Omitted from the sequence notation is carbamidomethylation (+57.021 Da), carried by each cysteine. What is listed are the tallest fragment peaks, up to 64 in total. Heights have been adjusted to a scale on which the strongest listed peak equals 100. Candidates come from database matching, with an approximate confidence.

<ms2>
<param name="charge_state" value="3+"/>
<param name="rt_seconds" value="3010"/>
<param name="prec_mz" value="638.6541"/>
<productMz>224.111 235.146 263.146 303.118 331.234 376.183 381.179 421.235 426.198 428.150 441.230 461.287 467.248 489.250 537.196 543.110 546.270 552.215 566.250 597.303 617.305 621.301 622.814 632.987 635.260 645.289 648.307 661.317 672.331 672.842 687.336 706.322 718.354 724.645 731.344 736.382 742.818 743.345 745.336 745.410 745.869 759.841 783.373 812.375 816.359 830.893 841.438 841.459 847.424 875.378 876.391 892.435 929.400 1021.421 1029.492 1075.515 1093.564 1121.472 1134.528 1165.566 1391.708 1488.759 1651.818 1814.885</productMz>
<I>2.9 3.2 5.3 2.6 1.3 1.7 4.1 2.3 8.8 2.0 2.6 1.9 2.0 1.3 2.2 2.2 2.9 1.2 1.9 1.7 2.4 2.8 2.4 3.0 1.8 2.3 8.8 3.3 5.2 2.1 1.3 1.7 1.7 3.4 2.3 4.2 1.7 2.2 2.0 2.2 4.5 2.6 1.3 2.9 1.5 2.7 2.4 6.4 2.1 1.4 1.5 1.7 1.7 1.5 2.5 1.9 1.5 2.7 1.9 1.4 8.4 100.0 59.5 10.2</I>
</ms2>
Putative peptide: VYYPGLENHPFHEIAK (probable)
Modified residues: none; Calculated monoisotopic mass: 1912.9472 Da; Explained intensity: 63%; Bonds covered: 6 of 15; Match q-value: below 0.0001; Protein: Cystathionine gamma-lyase (SAMN05444388_109104, A0A1M5S338); Protein positions: 273-288; Precursor neutral mass: 1912.940 Da; Order taken from the database: G5-H9, P10-E13, I14-K16
Labelled peaks: 331.234 y3 | 841.459 y7 | 421.235 y7 2+ | 1391.708 y12 | 1488.759 y13 | 1651.818 y14 | 1814.885 y15 | 426.198 b3 | 235.146 a2 | 632.987 prec-NH3 3+ | 648.307 PGLENH internal

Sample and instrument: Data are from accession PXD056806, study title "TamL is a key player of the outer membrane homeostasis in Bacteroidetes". The sample comes from Flavobacterium johnsoniae. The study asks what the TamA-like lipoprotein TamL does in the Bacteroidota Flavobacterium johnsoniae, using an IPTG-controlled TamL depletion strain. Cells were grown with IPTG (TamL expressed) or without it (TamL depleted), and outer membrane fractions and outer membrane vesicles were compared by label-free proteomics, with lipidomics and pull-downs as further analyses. Experimental condition: medium: CYE medium. Protease used: trypsin. Instrument | timsTOF Pro.